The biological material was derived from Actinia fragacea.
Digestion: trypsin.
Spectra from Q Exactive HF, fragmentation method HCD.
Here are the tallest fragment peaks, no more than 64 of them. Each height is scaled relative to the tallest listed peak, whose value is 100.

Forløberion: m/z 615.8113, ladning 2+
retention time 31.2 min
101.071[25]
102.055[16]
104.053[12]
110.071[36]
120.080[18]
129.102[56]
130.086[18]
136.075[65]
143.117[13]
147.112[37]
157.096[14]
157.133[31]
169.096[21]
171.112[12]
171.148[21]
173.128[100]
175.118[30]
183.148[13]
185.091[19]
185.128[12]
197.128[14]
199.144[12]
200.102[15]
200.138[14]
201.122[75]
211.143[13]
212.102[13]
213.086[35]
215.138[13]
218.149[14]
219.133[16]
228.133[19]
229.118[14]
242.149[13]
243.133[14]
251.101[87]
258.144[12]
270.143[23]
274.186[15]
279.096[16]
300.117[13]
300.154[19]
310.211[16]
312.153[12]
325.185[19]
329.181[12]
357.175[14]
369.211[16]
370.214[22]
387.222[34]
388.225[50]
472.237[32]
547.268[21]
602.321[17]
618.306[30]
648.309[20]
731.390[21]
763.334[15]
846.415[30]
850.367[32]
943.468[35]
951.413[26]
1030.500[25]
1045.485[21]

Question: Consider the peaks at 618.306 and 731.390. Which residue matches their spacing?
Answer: The distance between the peaks is 113.084, which fits the residue mass of leucine or isoleucine (L/I), 113.084.

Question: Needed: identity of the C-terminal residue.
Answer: K = lysine.

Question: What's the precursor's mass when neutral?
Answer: Applying (m/z − 1.00728) × 2 yields 1229.608 Da.

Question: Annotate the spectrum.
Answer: {"E immonium": 102.055, "y1-H2O": 129.102, "y1-NH3": 130.086, "y1": 147.112, "a2": 173.128, "y2-H2O": 200.138, "b2": 201.122, "y2": 218.149, "b3-H2O": 270.143, "int(SPD)": 300.117, "int(DLA)": 300.154, "y3-H2O": 329.181, "y9 2+": 472.237, "y5": 547.268, "y6": 618.306, "y7": 731.390, "y8": 846.415, "y9": 943.468, "y10": 1030.500}

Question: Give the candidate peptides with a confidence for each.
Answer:
1) SLSPDLAAEEAK [very strong]

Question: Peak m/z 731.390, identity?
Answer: m/z: 731.390 | Ion: y7 | Description: the last 7 residues (LAAEEAK), charge 1+

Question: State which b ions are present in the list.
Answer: b2.

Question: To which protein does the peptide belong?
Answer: Tumor protein D54-like isoform X1 (LOC116290092, A0A6P8H936, Actinia tenebrosa), residues 29 to 40.